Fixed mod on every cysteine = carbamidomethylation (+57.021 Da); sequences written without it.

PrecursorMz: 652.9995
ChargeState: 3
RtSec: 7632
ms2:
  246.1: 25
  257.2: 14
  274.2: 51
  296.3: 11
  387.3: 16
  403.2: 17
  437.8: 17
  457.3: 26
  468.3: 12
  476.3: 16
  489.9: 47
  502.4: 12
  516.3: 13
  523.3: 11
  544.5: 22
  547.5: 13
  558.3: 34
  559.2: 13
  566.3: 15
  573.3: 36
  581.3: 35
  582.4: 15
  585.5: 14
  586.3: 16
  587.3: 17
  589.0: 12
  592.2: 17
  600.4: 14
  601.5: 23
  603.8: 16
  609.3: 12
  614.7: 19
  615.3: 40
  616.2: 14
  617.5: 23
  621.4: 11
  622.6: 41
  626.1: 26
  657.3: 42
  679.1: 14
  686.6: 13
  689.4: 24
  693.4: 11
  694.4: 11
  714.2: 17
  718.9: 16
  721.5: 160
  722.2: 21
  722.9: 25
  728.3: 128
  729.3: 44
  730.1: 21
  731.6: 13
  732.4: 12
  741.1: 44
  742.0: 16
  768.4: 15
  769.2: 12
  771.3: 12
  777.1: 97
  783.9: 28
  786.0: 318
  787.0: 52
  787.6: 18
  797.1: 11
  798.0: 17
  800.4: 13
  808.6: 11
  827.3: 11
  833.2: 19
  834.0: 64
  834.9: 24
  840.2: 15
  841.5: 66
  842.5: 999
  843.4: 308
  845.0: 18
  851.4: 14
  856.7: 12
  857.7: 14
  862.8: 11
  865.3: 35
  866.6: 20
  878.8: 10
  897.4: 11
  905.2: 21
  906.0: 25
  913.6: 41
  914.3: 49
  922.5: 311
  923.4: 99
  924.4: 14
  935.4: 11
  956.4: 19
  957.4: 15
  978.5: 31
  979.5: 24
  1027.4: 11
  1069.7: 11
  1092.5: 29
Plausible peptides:
1. ICLEYWNHLAAELYR[Label:13C(6)] (very high)
PTMs: a heavy SILAC label on R15 | Monoisotopic mass: 1955.9659 Da | Mass error: +5.5 ppm | Intensity explained: 55% | Bonds covered: 10 of 14 | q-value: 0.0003 | Organism: Homo sapiens | Measured neutral mass: 1955.977 Da | Order not shown by the fragments: Y5-W6, A11-E12, L13-R15
Annotated peaks:
ion	m/z
a2	246.1
b2	274.2
y3	457.3
y8^2	489.9
y5	657.3
y11^2	721.5
y6	728.3
y6 iso1	729.3
y12-H2O^2	777.1
y12^2	786.0
y7	841.5
y13^2	842.5
b6	865.3
y14^2	922.5
y8	978.5
y9	1092.5

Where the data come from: Material from Homo sapiens was analysed. The proteins were cleaved with trypsin. The instrument in this experiment was LTQ Orbitrap Velos; ions were fragmented by CID. Fragment masses are of low resolution, good to about 0.5 m/z.